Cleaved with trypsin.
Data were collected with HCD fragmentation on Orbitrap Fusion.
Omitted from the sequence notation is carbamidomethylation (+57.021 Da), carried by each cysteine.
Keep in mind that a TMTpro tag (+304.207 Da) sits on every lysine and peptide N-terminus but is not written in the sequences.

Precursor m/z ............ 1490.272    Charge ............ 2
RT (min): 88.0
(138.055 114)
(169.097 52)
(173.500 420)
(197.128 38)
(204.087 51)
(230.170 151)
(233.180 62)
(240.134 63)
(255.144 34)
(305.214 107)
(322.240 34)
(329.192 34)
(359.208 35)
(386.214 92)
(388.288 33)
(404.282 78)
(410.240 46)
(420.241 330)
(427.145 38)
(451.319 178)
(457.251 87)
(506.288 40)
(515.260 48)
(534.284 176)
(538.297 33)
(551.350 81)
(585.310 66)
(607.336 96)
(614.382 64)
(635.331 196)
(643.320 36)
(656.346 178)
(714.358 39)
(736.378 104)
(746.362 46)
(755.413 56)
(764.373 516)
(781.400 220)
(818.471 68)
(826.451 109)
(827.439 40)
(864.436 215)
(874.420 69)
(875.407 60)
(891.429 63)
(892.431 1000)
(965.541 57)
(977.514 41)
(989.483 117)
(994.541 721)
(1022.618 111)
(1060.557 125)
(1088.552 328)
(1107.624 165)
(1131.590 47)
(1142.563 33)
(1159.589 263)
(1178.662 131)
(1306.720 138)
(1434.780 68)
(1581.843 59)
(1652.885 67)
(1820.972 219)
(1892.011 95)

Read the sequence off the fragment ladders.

The precursor ion (m/z 1490.272, charge 2+) has a neutral mass of 2978.529 Da.

Stepping through the y ions from the C-terminus, beginning from water plus a proton (19.018):
y? 329.192: +310.174 = residues left unassigned
y? 386.214: +57.022 = G
y? 457.251: +71.037 = A
y? 585.310: +128.059 = Q
y? 656.346: +71.036 = A
y? 755.413: +99.067 = V
y? 826.451: +71.038 = A
y? 994.541: +168.090 = a gap that may be A + P (this step gives no order)
y? 1107.624: +113.083 = L/I
y? 1178.662: +71.038 = A
y? 1306.720: +128.058 = Q
y? 1434.780: +128.060 = Q
y? 1581.843: +147.063 = F
y? 1652.885: +71.042 = A
y? 1820.972: +168.087 = a gap that may be A + P (this step gives no order)
y? 1892.011: +71.039 = A
Difference between MH+ and the last y ion: 1087.53 = residues left unassigned

Starting from a proton (1.007), the b series reads from the N-terminus:
b1 420.241: +419.234 = D with the terminal +304.21
b2 534.284: +114.043 = N
b3 635.331: +101.047 = T
b4 764.373: +129.042 = E
b5 892.431: +128.058 = Q
b6 989.483: +97.052 = P
b7 1088.552: +99.069 = V
b8 1159.589: +71.037 = A

From these steps alone: DNTEQPVA[gap 168.087]AFQQAL[gap 168.090]AVAQAG[gap 310.174]. L = Leu or Ile.

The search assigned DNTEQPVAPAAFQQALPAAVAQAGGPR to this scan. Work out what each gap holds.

PA accounts for the 168.087 gap (calc. 168.090).
PA accounts for the 168.090 gap (calc. 168.090).
GPR accounts for the 310.174 gap (calc. 310.175).
The whole peptide comes to 2978.553 Da, against 2978.529 measured.

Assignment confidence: 90%
Annotated peaks:
329.192  y(3)
386.214  y(4)
457.251  y(5)
585.310  y(6)
656.346  y(7)
755.413  y(8)
826.451  y(9)
994.541  y(11)
1107.624  y(12)
1178.662  y(13)
1306.720  y(14)
1434.780  y(15)
1581.843  y(16)
1652.885  y(17)
1820.972  y(19)
1892.011  y(20)
420.241  b(1)
534.284  b(2)
635.331  b(3)
764.373  b(4)
892.431  b(5)
989.483  b(6)
1088.552  b(7)
1159.589  b(8)
255.144  y(2)-NH3
977.514  y(11)-NH3
746.362  b(4)-H2O
874.420  b(5)-H2O
875.407  b(5)-NH3
1142.563  b(8)-NH3
506.288  a(2)
607.336  a(3)
736.378  a(4)
864.436  a(5)
1060.557  a(7)
1131.590  a(8)
169.097  AP internal
197.128  PV internal
240.134  APA internal
410.240  QALP internal
515.260  PAAFQ internal
538.297  PAAVAQ internal
643.320  PAAFQQ internal
305.214  intact tag